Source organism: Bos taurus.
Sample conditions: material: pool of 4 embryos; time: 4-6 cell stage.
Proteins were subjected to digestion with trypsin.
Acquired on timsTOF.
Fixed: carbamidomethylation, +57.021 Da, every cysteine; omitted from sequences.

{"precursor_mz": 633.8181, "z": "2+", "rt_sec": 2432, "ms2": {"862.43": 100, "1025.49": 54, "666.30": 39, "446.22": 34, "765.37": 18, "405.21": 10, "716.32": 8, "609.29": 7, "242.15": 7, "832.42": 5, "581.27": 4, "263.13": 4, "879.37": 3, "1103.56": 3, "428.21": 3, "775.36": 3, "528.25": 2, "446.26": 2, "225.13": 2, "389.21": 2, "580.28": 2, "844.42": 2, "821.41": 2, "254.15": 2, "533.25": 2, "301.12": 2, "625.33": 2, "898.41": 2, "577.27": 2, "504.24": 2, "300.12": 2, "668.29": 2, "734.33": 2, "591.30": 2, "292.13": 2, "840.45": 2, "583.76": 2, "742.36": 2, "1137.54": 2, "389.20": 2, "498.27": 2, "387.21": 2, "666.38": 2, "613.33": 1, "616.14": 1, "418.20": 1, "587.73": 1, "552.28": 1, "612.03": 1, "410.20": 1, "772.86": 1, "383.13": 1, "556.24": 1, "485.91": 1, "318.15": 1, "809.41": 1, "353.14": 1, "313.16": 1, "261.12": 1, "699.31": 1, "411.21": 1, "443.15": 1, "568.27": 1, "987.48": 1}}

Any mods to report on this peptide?
Negative.

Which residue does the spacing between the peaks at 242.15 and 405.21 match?
Spacing 163.06 -> tyrosine (Y), residue mass 163.06.

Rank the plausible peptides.
LQYPVGYPSDK - very strong, 99%

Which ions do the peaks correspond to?
862.43 y8 | 1025.49 y9 | 666.30 y6 | 446.22 y4 | 765.37 y7 | 405.21 b3 | 609.29 y5 | 242.15 b2 | 428.21 y4-H2O | 225.13 b2-NH3 | 844.42 y8-H2O | 821.41 b7 | 254.15 int(PVG) | 504.24 y9-H2O++ | 300.12 int(PSD) | 292.13 int(QY) | 387.21 b3-H2O | 318.15 int(GYP) | 261.12 int(YP) | 568.27 y10-H2O++ | 987.48 b9-H2O

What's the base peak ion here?
The ion y8 gives the peak at m/z 862.43; it corresponds to the last 8 residues (PVGYPSDK), charge 1+.